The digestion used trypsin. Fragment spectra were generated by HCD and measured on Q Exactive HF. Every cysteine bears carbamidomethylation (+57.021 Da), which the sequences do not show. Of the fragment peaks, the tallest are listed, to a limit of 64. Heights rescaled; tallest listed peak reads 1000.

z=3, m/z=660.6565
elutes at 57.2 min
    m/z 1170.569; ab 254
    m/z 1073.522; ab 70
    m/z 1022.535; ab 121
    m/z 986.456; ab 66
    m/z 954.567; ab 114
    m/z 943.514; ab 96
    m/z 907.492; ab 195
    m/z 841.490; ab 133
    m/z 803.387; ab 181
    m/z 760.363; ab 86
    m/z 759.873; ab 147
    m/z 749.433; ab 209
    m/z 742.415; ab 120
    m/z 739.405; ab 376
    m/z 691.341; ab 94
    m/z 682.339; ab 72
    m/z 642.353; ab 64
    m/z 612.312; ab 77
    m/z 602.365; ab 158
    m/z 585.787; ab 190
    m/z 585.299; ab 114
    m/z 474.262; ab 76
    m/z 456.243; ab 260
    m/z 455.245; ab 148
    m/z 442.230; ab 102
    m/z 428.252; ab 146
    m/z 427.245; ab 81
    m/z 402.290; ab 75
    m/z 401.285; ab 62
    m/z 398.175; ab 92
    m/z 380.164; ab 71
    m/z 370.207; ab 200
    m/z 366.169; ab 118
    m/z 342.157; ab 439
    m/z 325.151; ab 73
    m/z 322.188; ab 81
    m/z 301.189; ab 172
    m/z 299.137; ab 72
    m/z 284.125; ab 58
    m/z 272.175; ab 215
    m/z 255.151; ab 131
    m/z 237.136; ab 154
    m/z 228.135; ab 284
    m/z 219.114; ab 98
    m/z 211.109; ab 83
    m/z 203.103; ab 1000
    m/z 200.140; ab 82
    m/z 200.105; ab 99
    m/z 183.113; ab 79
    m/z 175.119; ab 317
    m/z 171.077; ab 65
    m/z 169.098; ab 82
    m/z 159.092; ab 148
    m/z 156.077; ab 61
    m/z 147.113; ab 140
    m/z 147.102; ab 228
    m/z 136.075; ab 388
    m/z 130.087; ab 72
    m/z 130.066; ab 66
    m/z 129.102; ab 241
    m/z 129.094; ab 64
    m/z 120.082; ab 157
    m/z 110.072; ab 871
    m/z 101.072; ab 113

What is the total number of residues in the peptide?
Peptide length = 17 residues.

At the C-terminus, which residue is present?
Arginine (R)

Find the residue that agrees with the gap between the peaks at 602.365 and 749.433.
That is a gap of 147.068, so it matches phenylalanine (F) (residue mass 147.068).

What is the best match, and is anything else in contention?
- LNFSHGDHEGHFSVLQR | 99%

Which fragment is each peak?
175.119 (y1 +R), 602.365 (y5), 749.433 (y6 +F), 943.514 (y8 +GH), 691.341 (y12++), 759.873 (y13++ +H), 803.387 (y14++ +S), 228.135 (b2 +LN), 682.339 (y12-H2O++), 211.109 (b2-NH3), 200.140 (a2), 342.157 (internal-GHF), 428.252 (internal-SVLQ), 101.072 (imm(Q)), 110.072 (imm(H)), 120.082 (imm(F))